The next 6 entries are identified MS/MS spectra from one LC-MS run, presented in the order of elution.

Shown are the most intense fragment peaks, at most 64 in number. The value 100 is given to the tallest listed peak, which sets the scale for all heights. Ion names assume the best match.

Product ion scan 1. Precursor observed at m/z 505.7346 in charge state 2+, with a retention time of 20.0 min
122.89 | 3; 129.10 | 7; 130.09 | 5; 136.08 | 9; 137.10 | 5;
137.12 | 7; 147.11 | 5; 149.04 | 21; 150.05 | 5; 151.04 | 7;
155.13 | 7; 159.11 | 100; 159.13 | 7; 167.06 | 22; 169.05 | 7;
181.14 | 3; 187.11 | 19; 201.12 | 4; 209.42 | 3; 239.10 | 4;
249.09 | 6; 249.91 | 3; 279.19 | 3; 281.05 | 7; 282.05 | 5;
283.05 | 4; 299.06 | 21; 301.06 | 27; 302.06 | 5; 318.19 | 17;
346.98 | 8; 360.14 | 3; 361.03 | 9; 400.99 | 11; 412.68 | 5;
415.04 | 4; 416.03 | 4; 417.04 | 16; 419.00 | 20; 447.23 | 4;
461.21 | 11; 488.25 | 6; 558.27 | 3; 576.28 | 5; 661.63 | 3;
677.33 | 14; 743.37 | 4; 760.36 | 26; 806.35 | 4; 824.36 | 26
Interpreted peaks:
- a2, 159.11
- y6, 824.36
- y6-CH4SO, 760.36
- b2, 187.11
- y2, 318.19
- y5, 677.33
- imm. Y, 136.08
- y1, 155.13
- y1-H2O, 137.12
- int. M[Oxidation]T, 249.09
- y4, 576.28
- y6++, 412.68
- y3, 447.23
- y6-H2O, 806.35
- int. TEE, 360.14
- y4-H2O, 558.27
Interpretation: SVM[Oxidation]TEEYK[Label:13C(6)15N(2)] (confidence 99%)
Explained intensity: 48% | Source protein: Far upstream element-binding protein 1 (FUBP1, Q96AE4) | Location: 99-106 | Measured neutral mass: 1009.455 Da

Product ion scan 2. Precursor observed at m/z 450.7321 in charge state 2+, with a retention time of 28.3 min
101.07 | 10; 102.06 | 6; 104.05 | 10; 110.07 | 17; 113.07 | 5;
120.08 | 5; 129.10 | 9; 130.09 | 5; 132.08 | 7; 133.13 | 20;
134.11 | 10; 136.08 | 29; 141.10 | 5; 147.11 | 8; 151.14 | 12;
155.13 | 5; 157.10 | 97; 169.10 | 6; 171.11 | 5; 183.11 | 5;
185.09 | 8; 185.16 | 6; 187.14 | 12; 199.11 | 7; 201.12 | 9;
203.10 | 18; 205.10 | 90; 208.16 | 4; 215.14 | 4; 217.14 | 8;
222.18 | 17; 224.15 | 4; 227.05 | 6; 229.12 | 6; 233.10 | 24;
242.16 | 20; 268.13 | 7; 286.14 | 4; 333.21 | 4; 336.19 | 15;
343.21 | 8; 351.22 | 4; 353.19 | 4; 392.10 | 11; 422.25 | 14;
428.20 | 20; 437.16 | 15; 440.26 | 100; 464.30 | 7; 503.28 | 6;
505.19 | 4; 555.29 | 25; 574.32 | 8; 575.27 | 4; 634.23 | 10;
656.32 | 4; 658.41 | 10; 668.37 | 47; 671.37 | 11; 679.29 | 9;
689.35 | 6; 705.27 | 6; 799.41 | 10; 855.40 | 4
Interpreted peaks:
- y4, 440.26
- a2, 205.10
- y6, 668.37
- y5, 555.29
- b2, 233.10
- y2, 242.16
- y4-H2O, 422.25
- y7, 799.41
- imm. M, 104.05
- y3, 343.21
- int. PTS-H2O, 268.13
- y1, 155.13
- int. PTS, 286.14
- y2-H2O, 224.15
Interpretation: TMIDPTSK[Label:13C(6)15N(2)] (confidence 99%)
Explained intensity: 41% | Source protein: Beta-parvin (PARVB, Q9HBI1) | Location: 74-81 | Measured neutral mass: 899.450 Da

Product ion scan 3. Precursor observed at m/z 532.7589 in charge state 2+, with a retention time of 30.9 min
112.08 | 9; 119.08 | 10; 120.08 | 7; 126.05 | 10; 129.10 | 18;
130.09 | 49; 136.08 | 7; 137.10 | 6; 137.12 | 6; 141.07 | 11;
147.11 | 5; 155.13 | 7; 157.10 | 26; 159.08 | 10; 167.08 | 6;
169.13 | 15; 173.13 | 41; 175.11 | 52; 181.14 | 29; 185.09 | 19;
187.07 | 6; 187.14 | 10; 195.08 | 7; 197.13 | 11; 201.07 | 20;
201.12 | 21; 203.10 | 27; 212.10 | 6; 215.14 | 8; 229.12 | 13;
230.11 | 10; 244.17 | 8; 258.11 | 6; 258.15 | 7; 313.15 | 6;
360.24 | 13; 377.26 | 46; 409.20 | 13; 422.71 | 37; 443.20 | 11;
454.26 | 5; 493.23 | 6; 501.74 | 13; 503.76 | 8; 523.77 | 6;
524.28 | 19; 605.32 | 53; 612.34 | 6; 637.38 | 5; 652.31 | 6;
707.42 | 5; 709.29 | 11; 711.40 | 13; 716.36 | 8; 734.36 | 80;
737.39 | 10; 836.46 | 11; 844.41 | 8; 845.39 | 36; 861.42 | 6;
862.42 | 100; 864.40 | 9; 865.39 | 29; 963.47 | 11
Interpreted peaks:
- y6, 862.42
- y5, 734.36
- y4, 605.32
- a2, 175.11
- y3, 377.26
- y6-H2O++, 422.71
- y6-NH3, 845.39
- y1, 181.14
- b2, 203.10
- b2-H2O, 185.09
- int. PV-CO, 169.13
- y3-NH3, 360.24
- int. PV, 197.13
- y7, 963.47
- int. TQ, 230.11
- y5-H2O, 716.36
- y6-H2O, 844.41
- int. QE, 258.11
- int. TQ-H2O, 212.10
- b3-H2O, 313.15
Interpretation: TTQEC[+125.0477]PVR[+6.0201] (confidence 90%)
Source protein: Protein WWC2 (WWC2, Q6AWC2) | Location: 1057-1064 | Measured neutral mass: 1063.503 Da

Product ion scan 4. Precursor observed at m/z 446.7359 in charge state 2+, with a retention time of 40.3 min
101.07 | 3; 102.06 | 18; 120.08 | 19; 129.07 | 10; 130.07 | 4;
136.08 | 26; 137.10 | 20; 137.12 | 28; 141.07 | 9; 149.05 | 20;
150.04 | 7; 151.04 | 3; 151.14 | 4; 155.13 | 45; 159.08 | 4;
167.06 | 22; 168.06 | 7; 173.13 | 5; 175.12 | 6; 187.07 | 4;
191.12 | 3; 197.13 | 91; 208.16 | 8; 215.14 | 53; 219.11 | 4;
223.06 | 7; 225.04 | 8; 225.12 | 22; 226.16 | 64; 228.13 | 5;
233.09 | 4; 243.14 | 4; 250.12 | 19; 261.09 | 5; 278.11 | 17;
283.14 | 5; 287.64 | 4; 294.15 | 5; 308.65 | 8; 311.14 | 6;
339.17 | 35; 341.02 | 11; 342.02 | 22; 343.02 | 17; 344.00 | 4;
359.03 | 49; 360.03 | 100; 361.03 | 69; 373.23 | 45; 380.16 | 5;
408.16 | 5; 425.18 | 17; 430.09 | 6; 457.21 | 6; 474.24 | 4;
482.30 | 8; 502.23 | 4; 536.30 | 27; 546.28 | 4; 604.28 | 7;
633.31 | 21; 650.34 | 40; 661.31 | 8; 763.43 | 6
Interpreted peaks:
- y2, 226.16
- a2, 215.14
- y3, 373.23
- y1, 155.13
- y5, 650.34
- b3-H2O, 339.17
- y1-H2O, 137.12
- y4, 536.30
- imm. Y, 136.08
- b2-H2O, 225.12
- y5-NH3, 633.31
- imm. F, 120.08
- a1, 102.06
- int. NYF, 425.18
- y2-H2O, 208.16
- y6, 763.43
- b2, 243.14
- b4-H2O, 502.23
Interpretation: ELNYFAK[Label:13C(6)15N(2)] (confidence 99%)
Explained intensity: 43% | Source protein: Phosphoglycerate kinase 1 (PGK1, P00558) | Location: 193-199 | Measured neutral mass: 891.457 Da

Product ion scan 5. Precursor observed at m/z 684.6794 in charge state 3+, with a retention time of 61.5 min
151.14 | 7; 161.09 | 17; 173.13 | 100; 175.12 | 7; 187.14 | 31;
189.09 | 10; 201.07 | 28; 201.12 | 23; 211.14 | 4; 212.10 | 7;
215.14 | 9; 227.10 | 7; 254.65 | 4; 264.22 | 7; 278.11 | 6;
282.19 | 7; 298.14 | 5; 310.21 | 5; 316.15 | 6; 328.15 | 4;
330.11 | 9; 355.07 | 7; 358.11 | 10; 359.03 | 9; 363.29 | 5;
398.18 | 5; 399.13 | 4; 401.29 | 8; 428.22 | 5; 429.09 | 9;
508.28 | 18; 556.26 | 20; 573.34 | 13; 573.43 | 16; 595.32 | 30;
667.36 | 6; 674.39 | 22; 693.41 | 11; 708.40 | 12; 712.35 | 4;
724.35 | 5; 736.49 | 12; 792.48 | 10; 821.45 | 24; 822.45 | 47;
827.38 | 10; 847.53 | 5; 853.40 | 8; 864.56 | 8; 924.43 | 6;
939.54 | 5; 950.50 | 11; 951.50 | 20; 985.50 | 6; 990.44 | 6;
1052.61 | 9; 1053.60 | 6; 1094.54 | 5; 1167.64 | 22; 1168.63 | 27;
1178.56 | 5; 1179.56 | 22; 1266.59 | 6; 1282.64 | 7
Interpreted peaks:
- y7, 822.45
- a2, 187.14
- y5, 595.32
- int. PETLD, 556.26
- y4, 508.28
- y6, 708.40
- b2, 215.14
- y11, 1282.64
- y2, 282.19
- y8, 985.50
- y4++, 254.65
- int. PET, 328.15
Interpretation: TLPETLDPAEYNISPETR[Label:13C(6)] (confidence 90%)
Explained intensity: 24% | Source protein: NADH dehydrogenase [ubiquinone] 1 beta subcomplex subunit 4 (NDUFB4, O95168) | Location: 13-30 | Measured neutral mass: 2051.016 Da

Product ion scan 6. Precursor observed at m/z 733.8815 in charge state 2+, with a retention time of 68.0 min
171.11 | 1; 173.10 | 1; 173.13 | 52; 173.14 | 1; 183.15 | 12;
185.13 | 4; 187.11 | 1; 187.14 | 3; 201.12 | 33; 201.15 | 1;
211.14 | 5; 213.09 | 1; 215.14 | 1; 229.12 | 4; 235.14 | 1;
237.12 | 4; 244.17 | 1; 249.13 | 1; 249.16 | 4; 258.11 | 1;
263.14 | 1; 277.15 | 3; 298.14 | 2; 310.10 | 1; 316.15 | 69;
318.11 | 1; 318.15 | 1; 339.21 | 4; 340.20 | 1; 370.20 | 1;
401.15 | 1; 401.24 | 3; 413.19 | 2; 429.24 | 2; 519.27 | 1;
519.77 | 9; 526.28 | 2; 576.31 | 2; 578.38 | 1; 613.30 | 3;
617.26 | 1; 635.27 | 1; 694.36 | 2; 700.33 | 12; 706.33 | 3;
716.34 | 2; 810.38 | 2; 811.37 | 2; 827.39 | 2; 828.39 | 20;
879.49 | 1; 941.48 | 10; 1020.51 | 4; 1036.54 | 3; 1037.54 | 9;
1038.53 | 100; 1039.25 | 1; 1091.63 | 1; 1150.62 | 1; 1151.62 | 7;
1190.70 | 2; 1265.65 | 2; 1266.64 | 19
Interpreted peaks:
- y8, 1038.53
- b3, 316.15
- a2, 173.13
- b2, 201.12
- y6, 828.39
- y10, 1266.64
- int. LP-CO, 183.15
- y5, 700.33
- y8++, 519.77
- y9, 1151.62
- int. LP, 211.14
- y8-H2O, 1020.51
- int. ID, 229.12
- y1, 185.13
- a4, 401.24
- y4, 613.30
- y6-NH3, 811.37
- y9++, 576.31
- y6-H2O, 810.38
- b3-H2O, 298.14
- b4, 429.24
Interpretation: SIDLPIQSSLC[+125.0477]R[+10.0083] (confidence 90%)
Source protein: Heat shock 70 kDa protein 4L (HSPA4L, O95757) | Location: 579-590 | Measured neutral mass: 1465.748 Da

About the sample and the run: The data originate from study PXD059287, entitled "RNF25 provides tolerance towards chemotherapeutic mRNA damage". Derived from Homo sapiens. Experimental condition: strain: HAP1; material: cells; dose: 5 µM; time: 4 hours; extract: diGly (ubiquitin remnant) peptide enrichment. Proteins were cut into peptides with trypsin. Run on Q Exactive Plus, fragmented with HCD.